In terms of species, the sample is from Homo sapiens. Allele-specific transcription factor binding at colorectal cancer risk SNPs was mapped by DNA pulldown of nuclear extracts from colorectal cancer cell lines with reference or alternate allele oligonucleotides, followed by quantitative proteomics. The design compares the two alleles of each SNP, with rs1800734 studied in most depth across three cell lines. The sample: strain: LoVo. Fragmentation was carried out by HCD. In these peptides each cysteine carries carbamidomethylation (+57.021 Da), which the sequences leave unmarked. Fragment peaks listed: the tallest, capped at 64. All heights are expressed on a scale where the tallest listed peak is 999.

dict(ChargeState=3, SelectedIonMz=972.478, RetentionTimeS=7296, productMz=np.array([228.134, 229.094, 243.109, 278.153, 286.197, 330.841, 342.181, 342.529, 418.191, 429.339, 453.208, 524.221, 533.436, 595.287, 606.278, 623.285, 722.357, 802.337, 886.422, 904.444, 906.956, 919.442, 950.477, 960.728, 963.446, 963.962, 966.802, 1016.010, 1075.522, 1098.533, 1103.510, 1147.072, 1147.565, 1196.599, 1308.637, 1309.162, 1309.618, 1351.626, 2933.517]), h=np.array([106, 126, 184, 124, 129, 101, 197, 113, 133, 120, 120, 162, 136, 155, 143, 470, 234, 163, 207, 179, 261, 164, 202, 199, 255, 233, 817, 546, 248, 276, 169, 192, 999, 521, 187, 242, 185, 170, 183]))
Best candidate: (ac)-M(ox)SSCVPRPPSHGGPTRDLQSSPPSLPL
How sure: tentative, 60%
Next best: other [tentative, 40%]
Neutral mass: 2914.412 Da
Matched peaks: 1103.510 b20²⁺, 966.802 precursor-NH3³⁺